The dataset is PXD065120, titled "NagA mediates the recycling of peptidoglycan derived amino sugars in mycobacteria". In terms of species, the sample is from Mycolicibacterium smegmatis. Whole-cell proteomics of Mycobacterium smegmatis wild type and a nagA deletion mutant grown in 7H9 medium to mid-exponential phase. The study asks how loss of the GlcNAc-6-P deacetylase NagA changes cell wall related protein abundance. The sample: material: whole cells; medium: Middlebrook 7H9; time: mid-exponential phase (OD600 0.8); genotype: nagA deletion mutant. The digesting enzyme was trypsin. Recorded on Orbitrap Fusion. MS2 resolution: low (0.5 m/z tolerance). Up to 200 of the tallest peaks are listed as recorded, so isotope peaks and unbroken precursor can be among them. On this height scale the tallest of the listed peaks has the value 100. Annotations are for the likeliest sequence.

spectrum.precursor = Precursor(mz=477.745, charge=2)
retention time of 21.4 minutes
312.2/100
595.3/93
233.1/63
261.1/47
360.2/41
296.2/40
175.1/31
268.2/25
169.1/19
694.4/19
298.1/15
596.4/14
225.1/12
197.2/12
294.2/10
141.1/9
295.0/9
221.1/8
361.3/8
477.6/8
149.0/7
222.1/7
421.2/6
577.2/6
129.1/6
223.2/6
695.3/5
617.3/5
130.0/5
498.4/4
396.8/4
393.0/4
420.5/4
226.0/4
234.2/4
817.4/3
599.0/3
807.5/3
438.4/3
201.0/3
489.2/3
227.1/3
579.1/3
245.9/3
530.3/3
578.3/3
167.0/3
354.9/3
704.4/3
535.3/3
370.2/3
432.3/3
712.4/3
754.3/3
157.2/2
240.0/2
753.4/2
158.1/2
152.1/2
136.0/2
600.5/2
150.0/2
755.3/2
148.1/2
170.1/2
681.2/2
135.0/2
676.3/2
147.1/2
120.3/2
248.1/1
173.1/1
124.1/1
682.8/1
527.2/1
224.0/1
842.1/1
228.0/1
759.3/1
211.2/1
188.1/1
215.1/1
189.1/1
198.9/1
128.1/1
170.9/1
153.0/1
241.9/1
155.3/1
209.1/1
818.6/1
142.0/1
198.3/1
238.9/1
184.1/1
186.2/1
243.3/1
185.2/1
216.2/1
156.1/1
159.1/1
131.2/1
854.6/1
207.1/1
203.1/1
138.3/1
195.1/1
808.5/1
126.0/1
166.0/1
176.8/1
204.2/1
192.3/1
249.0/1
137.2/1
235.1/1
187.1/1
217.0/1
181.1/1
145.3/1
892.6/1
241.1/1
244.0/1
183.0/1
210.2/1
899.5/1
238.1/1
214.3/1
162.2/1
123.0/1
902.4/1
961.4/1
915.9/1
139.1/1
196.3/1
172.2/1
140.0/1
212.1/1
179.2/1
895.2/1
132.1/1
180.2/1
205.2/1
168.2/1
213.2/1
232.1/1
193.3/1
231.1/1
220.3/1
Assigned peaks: y1-18 at 157.2, y1 at 175.1, a2 at 233.1, b2 at 261.1, y2-18 at 294.2, y5^2 at 298.1, y2 at 312.2, b3 at 360.2, b3 13C at 361.3, y4 at 498.4, y5-18 at 577.2, y5 at 595.3, y5 13C at 596.4, y6 at 694.4, y6 13C at 695.3, y7 at 807.5, y7 13C at 808.5
Hits:
* M[Oxidation]LVPADHR - confident, 99%
PTMs: oxidation on M1 | Chemical formula: C40H67N13O12S | Monoisotopic mass: 953.4753 Da | Bonds covered: 6 of 7 | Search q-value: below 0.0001 | Measured neutral mass: 953.475 Da